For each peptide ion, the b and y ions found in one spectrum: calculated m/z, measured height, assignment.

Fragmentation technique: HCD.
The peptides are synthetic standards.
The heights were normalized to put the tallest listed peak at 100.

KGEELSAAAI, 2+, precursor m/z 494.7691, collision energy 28
```text
132.102	78 (y1)
203.139	50 (y2)
274.176	3 (y3)
358.185	5 (b7++)
393.703	15 (b8++)
429.222	2 (b9++)
444.209	2 (b4)
557.293	6 (b5)
644.325	7 (b6)
715.362	45 (b7)
786.399	100 (b8)
857.436	86 (b9)
```

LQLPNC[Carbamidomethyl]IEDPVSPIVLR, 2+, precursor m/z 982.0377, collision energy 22
```text
175.119	6 (y1)
242.150	32 (b2)
288.203	7 (y2)
355.234	25 (b3)
387.271	5 (y3)
566.330	2 (b5)
597.408	16 (y5)
684.440	14 (y6)
726.360	4 (b6)
804.924	100 (y14++)
839.444	8 (b7)
861.466	54 (y15++)
880.561	25 (y8)
968.487	5 (b8)
995.588	8 (y9)
1083.514	9 (b9)
1124.631	10 (y10)
1237.715	3 (y11)
1279.635	3 (b11)
1366.667	3 (b12)
1397.746	2 (y12)
1608.841	13 (y14)
1721.925	2 (y15)
```

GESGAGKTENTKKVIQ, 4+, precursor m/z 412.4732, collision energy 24
```text
147.076	7 (y1)
187.071	12 (b2)
415.758	1 (y7++)
415.910	2 (y11+++)
439.589	4 (y12+++)
458.596	12 (y13+++)
487.607	100 (y14+++)
530.621	2 (y15+++)
530.803	3 (y9++)
623.362	3 (y11++)
658.880	3 (y12++)
687.391	2 (y13++)
```

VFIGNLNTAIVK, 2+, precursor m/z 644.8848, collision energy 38
```text
147.113	25 (y1)
246.181	28 (y2)
247.144	100 (b2)
359.265	20 (y3)
360.228	2 (b3)
417.250	2 (b4)
430.302	22 (y4)
531.350	18 (y5)
645.393	28 (y6)
758.477	11 (y7)
872.520	9 (y8)
929.541	55 (y9)
1042.625	20 (y10)
1189.694	1 (y11)
```

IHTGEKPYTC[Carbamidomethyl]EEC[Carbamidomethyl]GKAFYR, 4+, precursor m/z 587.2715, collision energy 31
```text
175.119	9 (y1)
251.150	72 (b2)
338.182	6 (y2)
342.695	3 (y5++)
352.198	9 (b3)
371.206	5 (y6++)
409.219	1 (b4)
451.221	15 (y7++)
463.740	3 (b8++)
474.204	2 (y11+++)
485.251	15 (y3)
514.264	1 (b9++)
515.742	5 (y8++)
538.262	5 (b5)
554.901	3 (b14+++)
556.288	38 (y4)
560.910	21 (y13+++)
580.264	7 (y9++)
594.279	2 (b10++)
597.599	1 (b15+++)
603.608	8 (y14+++)
658.801	4 (b11++)
660.279	18 (y10++)
665.629	16 (y16+++)
684.383	4 (y5)
699.312	100 (y17+++)
710.803	31 (y11++)
723.322	3 (b12++)
741.404	12 (y6)
744.998	7 (y18+++)
792.334	15 (y12++)
831.848	6 (b14++)
840.861	62 (y13++)
895.895	1 (b15++)
901.435	9 (y7)
904.908	4 (y14++)
1030.477	6 (y8)
1159.520	4 (y9)
1319.551	3 (y10)
1420.598	2 (y11)
```

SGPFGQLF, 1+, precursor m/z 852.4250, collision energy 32
```text
166.086	37 (y1)
242.114	98 (b3)
279.170	53 (y2)
389.182	53 (b4)
446.203	66 (b5)
574.262	100 (b6)
687.346	87 (b7)
708.372	76 (y6)
```

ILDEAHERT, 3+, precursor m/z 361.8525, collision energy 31
```text
227.175	4 (b2)
271.638	65 (y4++)
276.167	19 (y2)
307.156	43 (y5++)
371.678	17 (y6++)
405.209	64 (y3)
429.191	56 (y7++)
485.733	22 (y8++)
542.268	94 (y4)
613.305	100 (y5)
742.348	57 (y6)
857.375	89 (y7)
```

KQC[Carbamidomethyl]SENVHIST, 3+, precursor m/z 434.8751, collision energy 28
```text
120.066	100 (y1)
207.098	13 (y2)
209.099	4 (b3++)
252.615	3 (b4++)
257.161	8 (b2)
317.137	3 (b5++)
335.680	2 (y6++)
374.158	3 (b6++)
417.191	59 (b3)
457.241	20 (y4)
492.222	81 (b8++)
504.223	40 (b4)
548.764	22 (b9++)
556.309	14 (y5)
592.280	28 (b10++)
633.266	22 (b5)
670.352	33 (y6)
747.309	11 (b6)
846.377	29 (b7)
983.436	4 (b8)
```

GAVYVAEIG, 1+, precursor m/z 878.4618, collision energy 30
```text
129.066	2 (b2)
189.123	11 (y2)
228.134	88 (b3)
318.166	2 (y3)
389.203	2 (y4)
391.198	100 (b4)
488.271	3 (y5)
490.266	37 (b5)
561.303	28 (b6)
690.346	34 (b7)
803.430	3 (b8)
```

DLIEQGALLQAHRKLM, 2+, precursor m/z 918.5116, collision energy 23
```text
229.118	7 (b2)
342.202	8 (b3)
391.237	8 (y3)
471.245	4 (b4)
547.338	10 (y4)
683.393	17 (y12++)
684.397	12 (y5)
723.397	4 (b13++)
727.362	6 (b7)
747.914	17 (y13++)
755.435	12 (y6)
787.444	47 (b14++)
804.456	11 (y14++)
840.446	7 (b8)
843.986	100 (b15++)
860.998	31 (y15++)
883.493	15 (y7)
953.530	4 (b9)
996.577	7 (y8)
1152.626	4 (b11)
1237.720	9 (y11)
1445.786	6 (b13)
```

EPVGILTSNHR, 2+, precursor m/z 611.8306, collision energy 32
```text
175.119	9 (y1)
227.103	5 (b2)
307.654	1 (y5++)
312.178	5 (y2)
326.171	2 (b3)
364.196	7 (y6++)
383.193	4 (b4)
420.738	3 (y7++)
426.221	5 (y3)
449.249	13 (y8++)
496.277	3 (b5)
498.783	5 (y9++)
513.253	20 (y4)
547.309	9 (y10++)
609.361	1 (b6)
614.300	61 (y5)
727.385	100 (y6)
840.469	10 (y7)
897.490	37 (y8)
996.559	11 (y9)
```

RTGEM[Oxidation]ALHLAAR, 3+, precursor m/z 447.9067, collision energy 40
```text
158.092	33 (b3++)
175.119	100 (y1)
222.614	2 (b4++)
246.156	7 (y2)
258.156	3 (b2)
284.172	35 (y5++)
296.131	11 (b5++)
315.178	8 (b3)
317.193	51 (y3)
340.714	2 (y6++)
430.277	92 (y4)
444.220	40 (b4)
456.721	2 (b8++)
514.271	1 (y9++)
567.336	51 (y5)
591.255	14 (b5)
662.293	13 (b6)
680.420	7 (y6)
751.457	3 (y7)
775.377	7 (b7)
1025.520	1 (b9)
```

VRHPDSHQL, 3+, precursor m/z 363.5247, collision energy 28
```text
132.102	20 (y1)
197.121	45 (b3++)
256.177	86 (b2)
303.161	20 (b5++)
346.677	10 (b6++)
348.669	60 (y6++)
393.236	100 (b3)
415.207	39 (b7++)
484.251	13 (y4)
599.278	20 (y5)
605.315	36 (b5)
692.347	43 (b6)
696.331	13 (y6)
829.406	13 (b7)
```